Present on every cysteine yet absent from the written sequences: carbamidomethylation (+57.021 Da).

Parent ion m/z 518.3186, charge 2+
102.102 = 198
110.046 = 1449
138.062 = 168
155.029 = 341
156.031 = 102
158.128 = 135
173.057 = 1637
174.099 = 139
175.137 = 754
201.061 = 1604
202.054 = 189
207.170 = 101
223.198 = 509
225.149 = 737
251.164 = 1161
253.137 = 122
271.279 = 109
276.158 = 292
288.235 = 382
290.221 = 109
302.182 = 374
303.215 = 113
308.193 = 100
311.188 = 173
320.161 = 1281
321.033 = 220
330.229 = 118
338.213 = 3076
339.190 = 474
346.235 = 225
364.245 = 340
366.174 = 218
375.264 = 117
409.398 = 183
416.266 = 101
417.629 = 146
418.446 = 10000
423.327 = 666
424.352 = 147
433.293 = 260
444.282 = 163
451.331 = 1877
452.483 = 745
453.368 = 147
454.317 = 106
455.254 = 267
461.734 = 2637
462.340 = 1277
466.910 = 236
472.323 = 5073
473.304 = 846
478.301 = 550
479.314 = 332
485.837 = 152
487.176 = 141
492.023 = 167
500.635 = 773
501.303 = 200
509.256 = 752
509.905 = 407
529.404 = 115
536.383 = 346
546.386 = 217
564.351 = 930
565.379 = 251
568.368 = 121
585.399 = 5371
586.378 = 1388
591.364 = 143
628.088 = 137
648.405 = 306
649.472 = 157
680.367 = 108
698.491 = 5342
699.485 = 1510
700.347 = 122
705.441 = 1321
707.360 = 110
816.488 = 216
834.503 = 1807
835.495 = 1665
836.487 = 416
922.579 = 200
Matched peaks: 564.351 [b5]; 455.254 [y4-NH3]
Rank 1: LSHLLPSLR
Estimated confidence: 60%
Measured neutral mass: 1034.623 Da

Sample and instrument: Experimental condition: run type: standard. MS/MS fragmentation: HCD. Material: synthetic peptides.